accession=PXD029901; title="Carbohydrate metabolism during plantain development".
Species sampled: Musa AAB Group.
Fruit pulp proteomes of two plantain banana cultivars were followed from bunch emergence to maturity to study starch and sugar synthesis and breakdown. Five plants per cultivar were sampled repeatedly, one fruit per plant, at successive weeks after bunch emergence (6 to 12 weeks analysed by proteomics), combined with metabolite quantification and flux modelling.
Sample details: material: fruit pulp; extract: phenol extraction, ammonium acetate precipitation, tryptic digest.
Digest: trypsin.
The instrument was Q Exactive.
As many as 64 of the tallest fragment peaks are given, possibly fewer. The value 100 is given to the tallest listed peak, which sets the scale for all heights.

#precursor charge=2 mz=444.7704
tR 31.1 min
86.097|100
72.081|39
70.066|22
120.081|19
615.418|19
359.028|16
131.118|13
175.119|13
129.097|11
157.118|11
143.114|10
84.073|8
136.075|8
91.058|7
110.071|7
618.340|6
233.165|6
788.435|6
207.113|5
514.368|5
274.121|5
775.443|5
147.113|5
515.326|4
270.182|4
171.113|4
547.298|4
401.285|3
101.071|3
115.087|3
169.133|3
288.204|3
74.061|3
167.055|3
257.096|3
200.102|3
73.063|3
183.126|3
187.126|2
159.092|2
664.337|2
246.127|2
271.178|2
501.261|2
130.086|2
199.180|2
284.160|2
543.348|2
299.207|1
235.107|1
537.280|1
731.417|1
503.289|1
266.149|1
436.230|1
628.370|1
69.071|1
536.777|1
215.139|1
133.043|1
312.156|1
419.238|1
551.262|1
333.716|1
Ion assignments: 175.119 = y1 +R, 288.204 = y2 +L, 401.285 = y3 +L, 514.368 = y4 +L, 615.418 = y5 +T, 775.443 = y6 +C[+57.0215], 274.121 = b2 +LC[+57.0215], 271.178 = y2-NH3, 299.207 = y5-H2O++, 246.127 = a2, 74.061 = T immonium, 86.097 = L/I immonium, 133.043 = C(cam) immonium
Peptide call: LC[+57.0215]TLLLR, firm
Molecular formula: C39H73N11O10S; Calculated mass: 887.5263 Da; Intensity explained: 38%; Bonds covered: 6 of 6; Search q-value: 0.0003; Precursor neutral mass: 887.526 Da; Order taken from the database: none
Likely interfering peptide: VGLAQMLR, charge 2, m/z 444.26; its peaks: 270.182 = b3, 547.298 = y4, 618.340 = y5, 731.417 = y6